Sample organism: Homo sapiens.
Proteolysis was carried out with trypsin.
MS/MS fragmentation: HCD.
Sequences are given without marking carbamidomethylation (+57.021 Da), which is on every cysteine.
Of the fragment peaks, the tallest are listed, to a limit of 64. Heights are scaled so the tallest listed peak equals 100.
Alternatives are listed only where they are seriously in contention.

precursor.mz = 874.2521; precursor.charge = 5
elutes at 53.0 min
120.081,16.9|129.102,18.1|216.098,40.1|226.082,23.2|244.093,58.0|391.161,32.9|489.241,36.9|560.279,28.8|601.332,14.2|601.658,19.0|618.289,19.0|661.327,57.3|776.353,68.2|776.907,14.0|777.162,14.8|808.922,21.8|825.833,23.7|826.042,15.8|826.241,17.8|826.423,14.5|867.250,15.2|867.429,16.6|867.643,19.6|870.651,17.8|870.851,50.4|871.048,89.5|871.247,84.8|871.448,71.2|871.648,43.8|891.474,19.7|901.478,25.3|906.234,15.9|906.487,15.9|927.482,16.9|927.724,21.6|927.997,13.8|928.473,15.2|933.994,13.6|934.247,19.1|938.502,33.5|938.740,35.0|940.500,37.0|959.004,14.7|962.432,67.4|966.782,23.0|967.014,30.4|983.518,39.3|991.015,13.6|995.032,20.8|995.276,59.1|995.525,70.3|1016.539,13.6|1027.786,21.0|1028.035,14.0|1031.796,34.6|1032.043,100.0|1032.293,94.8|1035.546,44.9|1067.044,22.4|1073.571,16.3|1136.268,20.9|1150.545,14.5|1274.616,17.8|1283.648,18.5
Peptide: NEFNLESKSTIGVEFATRSIQVDGKTIKAQIWDTAGQER (confidence 90%)
Mods: none
Precursor error: +1.1 ppm
Explained intensity: 52%
Bond coverage: 18 of 38
Measured neutral mass: 4366.224 Da
Residues the ladder does not order: N1-E2, N4-L5, E6-T10, A16-V22, G24-K25, T26-K28, A29-I31, G36-R39
Peak identities: 489.241 (y4), 560.279 (y5), 661.327 (y6), 776.353 (y7), 962.432 (y8), 1274.616 (y11), 808.922 (y14^2), 901.478 (y16^2), 601.332 (y16^3), 959.004 (y17^2), 891.474 (y24^3), 940.500 (y25^3), 983.518 (y26^3), 1016.539 (y27^3), 1035.546 (y28^3), 244.093 (b2), 391.161 (b3), 618.289 (b5), 1150.545 (b10), 1283.648 (b23^2), 226.082 (b2-H2O), 216.098 (a2), 870.651 (precursor-H2O^5), 870.851 (precursor-NH3^5), 120.081 (F immonium), 871.048 (precursor-NH3^5 iso1), 871.247 (precursor-NH3^5 iso2), 871.448 (precursor-NH3^5 iso3)